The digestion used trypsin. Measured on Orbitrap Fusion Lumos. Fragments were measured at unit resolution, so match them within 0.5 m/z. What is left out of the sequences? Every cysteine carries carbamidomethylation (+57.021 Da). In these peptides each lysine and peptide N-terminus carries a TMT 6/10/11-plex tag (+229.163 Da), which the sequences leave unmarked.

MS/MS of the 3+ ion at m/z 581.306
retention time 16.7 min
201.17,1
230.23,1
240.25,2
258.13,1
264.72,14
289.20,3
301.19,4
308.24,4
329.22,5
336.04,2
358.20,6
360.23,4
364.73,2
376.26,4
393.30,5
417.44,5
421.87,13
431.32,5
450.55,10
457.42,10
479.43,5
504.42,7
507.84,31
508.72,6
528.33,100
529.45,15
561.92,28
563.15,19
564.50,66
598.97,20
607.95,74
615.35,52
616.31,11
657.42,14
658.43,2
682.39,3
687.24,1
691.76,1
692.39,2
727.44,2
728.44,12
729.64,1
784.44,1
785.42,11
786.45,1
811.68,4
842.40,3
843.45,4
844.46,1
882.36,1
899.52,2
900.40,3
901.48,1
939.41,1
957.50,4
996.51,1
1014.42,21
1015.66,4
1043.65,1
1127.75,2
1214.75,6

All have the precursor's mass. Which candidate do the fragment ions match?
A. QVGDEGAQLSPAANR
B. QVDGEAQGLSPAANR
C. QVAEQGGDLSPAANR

Option C. Number of matched b and y ions: 15 for A, 18 for B and 26 for C.

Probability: 0.99
Interpreted peaks: 264.72 [y5++ or b3++] | 289.20 [y2] | 308.24 [y6++] | 329.22 [b4++] | 358.20 [b1] | 360.23 [y3] | 364.73 [y7++] | 393.30 [b5++] | 421.87 [b6++] | 431.32 [y4] | 450.55 [b7++ or y9++] | 457.42 [b2] | 479.43 [y10++] | 507.84 [b8++] | 528.33 [y5 or b3] | 564.50 [b9++] | 598.97 [b10-H2O++ or y12-H2O++] | 607.95 [y12++ or b10++] | 615.35 [y6] | 616.31 [y6 13C] | 657.42 [b4] | 658.43 [b4 13C] | 727.44 [b13++] | 728.44 [y7] | 729.64 [y7 13C] | 785.42 [b5] | 786.45 [b5 13C] | 842.40 [b6] | 843.45 [y8] | 844.46 [y8 13C] | 899.52 [b7] | 900.40 [y9] | 901.48 [y9 13C] | 957.50 [y10] | 1014.42 [b8]